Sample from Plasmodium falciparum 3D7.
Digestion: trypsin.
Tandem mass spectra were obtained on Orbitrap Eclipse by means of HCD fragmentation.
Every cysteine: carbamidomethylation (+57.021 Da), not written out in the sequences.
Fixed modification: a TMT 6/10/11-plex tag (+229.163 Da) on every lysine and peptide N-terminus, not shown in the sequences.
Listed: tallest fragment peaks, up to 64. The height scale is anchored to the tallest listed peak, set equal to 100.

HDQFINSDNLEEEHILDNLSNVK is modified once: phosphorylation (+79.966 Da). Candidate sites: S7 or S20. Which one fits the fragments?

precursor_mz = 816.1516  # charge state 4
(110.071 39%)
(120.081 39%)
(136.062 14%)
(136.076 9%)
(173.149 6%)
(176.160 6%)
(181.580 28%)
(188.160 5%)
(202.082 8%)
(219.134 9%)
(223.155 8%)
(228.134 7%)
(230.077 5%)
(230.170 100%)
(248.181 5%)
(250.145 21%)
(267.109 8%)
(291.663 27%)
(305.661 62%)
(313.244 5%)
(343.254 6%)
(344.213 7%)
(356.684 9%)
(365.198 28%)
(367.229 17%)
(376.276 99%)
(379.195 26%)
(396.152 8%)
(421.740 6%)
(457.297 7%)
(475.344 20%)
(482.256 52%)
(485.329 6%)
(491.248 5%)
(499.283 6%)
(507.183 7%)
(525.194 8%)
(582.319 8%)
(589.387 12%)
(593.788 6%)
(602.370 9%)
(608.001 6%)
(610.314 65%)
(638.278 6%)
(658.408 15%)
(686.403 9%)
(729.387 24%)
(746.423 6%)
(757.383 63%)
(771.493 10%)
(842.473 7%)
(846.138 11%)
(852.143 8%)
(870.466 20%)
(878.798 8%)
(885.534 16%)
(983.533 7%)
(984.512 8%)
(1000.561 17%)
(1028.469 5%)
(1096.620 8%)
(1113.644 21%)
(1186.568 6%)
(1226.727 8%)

Compatible with b8(2+) at 593.788 and b8 at 1186.568: S20. Not compatible: S7. The modification resides on S20; written in full, HDQFINSDNLEEEHILDNLS[Phospho]NVK.

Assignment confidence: very strong
Peak identities:
- 376.276: y1
- 475.344: y2
- 589.387: y3
- 367.229: b1
- 482.256: b2
- 610.314: b3
- 305.661: b3(2+)
- 757.383: b4
- 379.195: b4(2+)
- 870.466: b5
- 984.512: b6
- 1186.568: b8
- 593.788: b8(2+)
- 658.408: y4-H3PO4
- 771.493: y5-H3PO4
- 885.534: y6-H3PO4
- 1000.561: y7-H3PO4
- 1113.644: y8-H3PO4
- 1226.727: y9-H3PO4
- 582.319: a3
- 729.387: a4
- 842.473: a5
- 202.082: int. NS
- 228.134: int. IN
- 230.077: int. DN
- 267.109: int. EH
- 396.152: int. EEH
- 525.194: int. EEEH
- 110.071: H immonium
- 120.081: F immonium
- 230.170: whole tag